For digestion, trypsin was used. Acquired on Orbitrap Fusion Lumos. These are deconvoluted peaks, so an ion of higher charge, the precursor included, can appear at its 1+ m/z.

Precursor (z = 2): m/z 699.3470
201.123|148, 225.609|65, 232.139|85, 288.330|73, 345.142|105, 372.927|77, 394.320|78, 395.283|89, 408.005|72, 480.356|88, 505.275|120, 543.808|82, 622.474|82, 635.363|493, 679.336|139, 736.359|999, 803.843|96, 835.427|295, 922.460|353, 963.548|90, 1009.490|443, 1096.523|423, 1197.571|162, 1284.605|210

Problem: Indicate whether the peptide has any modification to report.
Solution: No, none to report.

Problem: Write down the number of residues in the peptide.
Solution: 15 residues in total.

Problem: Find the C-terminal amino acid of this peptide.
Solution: The residue is arginine (R).

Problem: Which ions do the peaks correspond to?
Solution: b2 201.123; y5 505.275; y7 679.336; y8 736.359; y9 835.427; y10 922.460; y11 1009.490; y12 1096.523; y13 1197.571; y14 1284.605

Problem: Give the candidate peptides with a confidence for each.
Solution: ISTSSSVGSSTAASR (high)

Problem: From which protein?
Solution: Arf guanine nucleotide exchange factor SYT1 (SYT1, Q06836), residues 206 to 220.

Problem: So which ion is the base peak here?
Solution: The ion at m/z 736.359 is y8, corresponding to the last 8 residues (GSSTAASR), charge 1+.

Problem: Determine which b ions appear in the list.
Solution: b2.